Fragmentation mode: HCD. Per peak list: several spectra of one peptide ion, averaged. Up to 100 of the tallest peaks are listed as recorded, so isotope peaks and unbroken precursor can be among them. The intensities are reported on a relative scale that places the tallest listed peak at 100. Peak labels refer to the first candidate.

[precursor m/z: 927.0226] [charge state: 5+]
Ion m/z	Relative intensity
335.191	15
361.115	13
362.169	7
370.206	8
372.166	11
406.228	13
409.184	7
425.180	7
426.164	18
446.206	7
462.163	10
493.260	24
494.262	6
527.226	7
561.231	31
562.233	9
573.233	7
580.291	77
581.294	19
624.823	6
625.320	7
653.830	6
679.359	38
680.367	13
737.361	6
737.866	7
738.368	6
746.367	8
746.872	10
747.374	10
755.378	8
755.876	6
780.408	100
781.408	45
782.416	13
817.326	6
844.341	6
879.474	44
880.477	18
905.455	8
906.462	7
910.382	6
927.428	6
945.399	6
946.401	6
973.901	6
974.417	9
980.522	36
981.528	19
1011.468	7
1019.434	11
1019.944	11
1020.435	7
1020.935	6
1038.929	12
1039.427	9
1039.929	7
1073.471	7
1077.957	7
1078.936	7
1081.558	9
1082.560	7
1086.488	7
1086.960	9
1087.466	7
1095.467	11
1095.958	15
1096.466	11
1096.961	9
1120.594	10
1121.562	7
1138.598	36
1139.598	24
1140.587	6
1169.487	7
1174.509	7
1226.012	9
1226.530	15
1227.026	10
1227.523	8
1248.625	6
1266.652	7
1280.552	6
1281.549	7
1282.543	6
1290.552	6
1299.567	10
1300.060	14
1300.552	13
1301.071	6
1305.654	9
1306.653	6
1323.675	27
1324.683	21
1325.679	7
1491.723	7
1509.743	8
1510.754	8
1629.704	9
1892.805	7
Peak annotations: y8 780.408, y6 580.291, y8 M+1 781.408, y9 879.474, y7 679.359, y12 1138.598, y10 980.522, b5 561.231, y14 1323.675, y12 M+1 1139.598, y5 493.260, y14 M+1 1324.683, y6 M+1 581.294, y10 M+1 981.528, y9 M+1 880.477, int(YFD) 426.164, b19++ M+1 1095.958, b21++ M+1 1226.530, y3 335.191, b22++ M+1 1300.060, y7 M+1 680.367, b22++ M+2 1300.552, y8 M+2 782.416, y4 406.228, int(NMD) 361.115, b18++ 1038.929, b19++ 1095.467, int(WGQ) 372.166, b19++ M+2 1096.466, y15-NH3++ M+1 747.374, y15-NH3++ 746.872, b21++ M+2 1227.026, y12-H2O 1120.594, int(TNMD) 462.163, b22++ 1299.567, b19-NH3++ 1086.960, b5 M+1 562.233, y11 1081.558, b19++ M+3 1096.961, y14-H2O 1305.654, b18++ M+1 1039.427, b21++ 1226.012, y15 M+1 1510.754, b21++ M+3 1227.523, y15-H2O++ 746.367, y15 1509.743, y15++ 755.378, b19-NH3++ M+1 1087.466, y15-H2O 1491.723, y14 M+2 1325.679, b4 446.206, y11 M+1 1082.560, b18++ M+2 1039.929, y13-NH3++ 625.320, y13 1266.652, b12 M+1 1281.549, int(FNF) 409.184, int(NFY) 425.180, int(FDV) 362.169, int(FYFD) 573.233, y12-NH3 1121.562, y13-H2O++ 624.823, b12 1280.552, b8 844.341, y14-NH3++ 653.830, y14-H2O M+1 1306.653, b22++ M+3 1301.071, b9 M+1 946.401, b22-H2O++ 1290.552, b12 M+2 1282.543, y13-H2O 1248.625, b9 945.399, y5 M+1 494.262, y12 M+2 1140.587, y15++ M+1 755.876
Assignment: VTNMDPADTATYYC(cam)ARDMIFNFYFDVWGQGTTVTVSSASTK, probability 0.99
Monoisotopic mass: 4630.0767 Da; Bond coverage: 22 of 40; Order taken from the database: V1-M4, P6-D8, A10-Y12, Y13-M18, F20-N21, Y23-V26, S39-K41